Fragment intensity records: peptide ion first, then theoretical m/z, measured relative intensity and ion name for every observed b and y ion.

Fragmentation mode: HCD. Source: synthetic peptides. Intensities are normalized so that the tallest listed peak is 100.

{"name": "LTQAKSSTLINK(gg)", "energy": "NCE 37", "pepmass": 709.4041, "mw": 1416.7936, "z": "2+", "peaks": {"215.139": [11.0, "b2"], "261.156": [100.0, "y1"], "343.198": [14.0, "b3"], "375.199": [68.0, "y2"], "414.235": [20.0, "b4"], "488.283": [7.0, "y3"], "542.330": [8.0, "b5"], "601.367": [2.0, "y4"], "629.362": [10.0, "b6"], "702.414": [3.0, "y5"], "716.394": [9.0, "b7"], "789.446": [3.0, "y6"], "817.441": [14.0, "b8"], "876.479": [2.0, "y7"], "930.525": [17.0, "b9"], "1004.573": [3.0, "y8"], "1043.609": [6.0, "b10"], "1075.611": [3.0, "y9"], "1157.652": [3.0, "b11"]}}

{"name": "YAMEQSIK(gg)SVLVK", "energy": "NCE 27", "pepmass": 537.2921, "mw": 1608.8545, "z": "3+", "peaks": {"147.113": [42.0, "y1"], "235.108": [49.0, "b2"], "246.181": [11.0, "y2"], "359.265": [12.0, "y3"], "394.255": [18.0, "y6(2+)"], "450.797": [9.0, "y7(2+)"], "458.334": [6.0, "y4"], "494.313": [13.0, "y8(2+)"], "495.191": [5.0, "b4"], "545.366": [31.0, "y5"], "558.343": [11.0, "y9(2+)"], "622.864": [17.0, "y10(2+)"], "688.384": [100.0, "y11(2+)"], "710.281": [7.0, "b6"], "723.903": [58.0, "y12(2+)"], "787.504": [47.0, "y6"], "900.588": [7.0, "y7"], "987.620": [21.0, "y8"], "1115.678": [6.0, "y9"]}}

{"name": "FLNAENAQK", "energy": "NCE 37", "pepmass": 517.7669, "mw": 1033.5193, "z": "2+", "peaks": {"147.113": [20.0, "y1"], "261.160": [44.0, "b2"], "275.171": [33.0, "y2"], "346.208": [45.0, "y3"], "375.203": [14.0, "b3"], "444.233": [4.0, "y8(2+)"], "446.240": [2.0, "b4"], "460.251": [57.0, "y4"], "589.294": [32.0, "y5"], "660.331": [46.0, "y6"], "774.374": [100.0, "y7"], "887.458": [16.0, "y8"]}}

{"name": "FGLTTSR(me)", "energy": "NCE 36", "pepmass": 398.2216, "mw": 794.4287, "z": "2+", "peaks": {"189.135": [56.0, "y1"], "205.097": [40.0, "b2"], "276.167": [15.0, "y2"], "377.214": [42.0, "y3"], "478.262": [100.0, "y4"], "591.346": [27.0, "y5"], "648.367": [89.0, "y6"]}}

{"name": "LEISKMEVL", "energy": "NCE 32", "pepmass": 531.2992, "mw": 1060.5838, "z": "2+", "peaks": {"132.102": [41.0, "y1"], "231.170": [12.0, "y2"], "243.134": [100.0, "b2"], "356.218": [5.0, "b3"], "416.218": [3.0, "b7(2+)"], "443.250": [7.0, "b4"], "491.253": [3.0, "y4"], "619.348": [15.0, "y5"], "702.385": [9.0, "b6"], "706.380": [41.0, "y6"], "819.464": [56.0, "y7"], "831.428": [31.0, "b7"], "930.496": [21.0, "b8"], "948.507": [13.0, "y8"]}}

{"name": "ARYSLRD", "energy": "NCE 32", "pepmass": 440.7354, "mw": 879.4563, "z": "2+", "peaks": {"134.045": [8.3, "y1"], "228.146": [13.9, "b2"], "290.146": [2.8, "y2"], "374.217": [58.3, "b6(2+)"], "391.209": [5.6, "b3"], "403.230": [5.6, "y3"], "405.217": [8.3, "y6(2+)"], "478.241": [19.4, "b4"], "490.262": [22.2, "y4"], "591.325": [33.3, "b5"], "653.325": [100.0, "y5"]}}

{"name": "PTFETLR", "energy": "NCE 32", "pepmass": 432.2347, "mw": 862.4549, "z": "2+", "peaks": {"175.119": [26.0, "y1"], "199.108": [20.0, "b2"], "288.203": [4.0, "y2"], "389.251": [17.0, "y3"], "518.293": [23.0, "y4"], "665.362": [82.0, "y5"], "766.409": [100.0, "y6"]}}

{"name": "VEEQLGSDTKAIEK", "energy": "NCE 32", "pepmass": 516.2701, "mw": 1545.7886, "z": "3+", "peaks": {"147.113": [30.8, "y1"], "229.118": [100.0, "b2"], "276.155": [29.2, "y2"], "345.213": [24.6, "y6(2+)"], "358.161": [10.8, "b3"], "389.239": [13.8, "y3"], "402.727": [6.2, "y7(2+)"], "446.243": [13.8, "y8(2+)"], "460.277": [30.8, "y4"], "474.753": [73.8, "y9(2+)"], "486.219": [9.2, "b4"], "531.295": [61.5, "y10(2+)"], "588.372": [10.8, "y5"], "595.325": [18.5, "y11(2+)"], "599.304": [3.1, "b5"], "656.325": [1.5, "b6"], "659.846": [55.4, "y12(2+)"], "689.419": [26.1, "y6"], "724.367": [53.9, "y13(2+)"], "804.446": [18.5, "y7"], "891.478": [21.5, "y8"], "948.500": [90.8, "y9"], "1061.584": [43.1, "y10"], "1189.642": [3.1, "y11"]}}

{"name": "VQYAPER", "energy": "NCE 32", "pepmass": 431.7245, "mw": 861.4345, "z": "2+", "peaks": {"175.119": [14.0, "y1"], "228.134": [26.0, "b2"], "236.629": [1.0, "y4(2+)"], "391.198": [2.0, "b3"], "401.214": [20.0, "y3"], "472.251": [21.0, "y4"], "635.315": [100.0, "y5"], "763.373": [8.0, "y6"]}}